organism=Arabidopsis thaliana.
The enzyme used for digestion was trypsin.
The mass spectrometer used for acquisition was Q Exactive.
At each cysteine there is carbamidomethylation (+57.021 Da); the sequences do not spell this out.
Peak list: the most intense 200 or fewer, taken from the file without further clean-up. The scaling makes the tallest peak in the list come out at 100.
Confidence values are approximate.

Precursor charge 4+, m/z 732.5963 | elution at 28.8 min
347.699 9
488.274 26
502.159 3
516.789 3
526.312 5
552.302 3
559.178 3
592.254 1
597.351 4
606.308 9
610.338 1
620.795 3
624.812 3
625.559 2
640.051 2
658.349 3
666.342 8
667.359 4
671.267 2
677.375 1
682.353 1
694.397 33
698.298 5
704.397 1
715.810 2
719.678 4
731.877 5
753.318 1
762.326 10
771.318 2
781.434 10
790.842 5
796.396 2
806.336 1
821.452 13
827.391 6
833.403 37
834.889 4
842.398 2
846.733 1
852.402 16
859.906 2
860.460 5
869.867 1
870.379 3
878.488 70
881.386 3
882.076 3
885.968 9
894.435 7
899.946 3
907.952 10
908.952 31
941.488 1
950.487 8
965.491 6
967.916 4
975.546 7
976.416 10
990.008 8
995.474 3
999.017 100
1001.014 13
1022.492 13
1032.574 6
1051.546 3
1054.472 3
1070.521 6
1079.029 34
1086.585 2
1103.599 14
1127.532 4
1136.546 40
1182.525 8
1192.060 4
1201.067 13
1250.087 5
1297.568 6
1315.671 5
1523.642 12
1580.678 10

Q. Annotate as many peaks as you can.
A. 526.31 [y4]; 597.35 [y5]; 694.40 [y6]; 347.70 [y6++]; 781.43 [y7]; 878.49 [y8]; 975.55 [y9]; 488.27 [y9++]; 1032.57 [y10]; 516.79 [y10++]; 1103.60 [y11]; 552.30 [y11++]; 1315.67 [y13]; 658.35 [y13++]; 821.45 [y16++]; 885.97 [y17++]; 950.49 [y18++]; 999.02 [y19++]; 666.34 [y19+++]; 1079.03 [y20++]; 719.68 [y20+++]; 1136.55 [y21++]; 1201.07 [y22++]; 833.40 [y23+++]; 852.40 [y24+++]; 771.32 [b8]; 677.38 [y6-NH3]; 860.46 [y8-H2O]; 1086.59 [y11-NH3]; 941.49 [y18-H2O++]; 990.01 [y19-H2O++]; 1070.52 [y20-NH3++]; 1127.53 [y21-H2O++]; 1192.06 [y22-H2O++]; 753.32 [b8-H2O]; 967.92 [b19-H2O++]; 502.16 [int PEDC]; 682.35 [int PEEGRL]

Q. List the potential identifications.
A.
  VDASGPEDCPEEGRLPDAGPPSPATHLR, very strong, 99%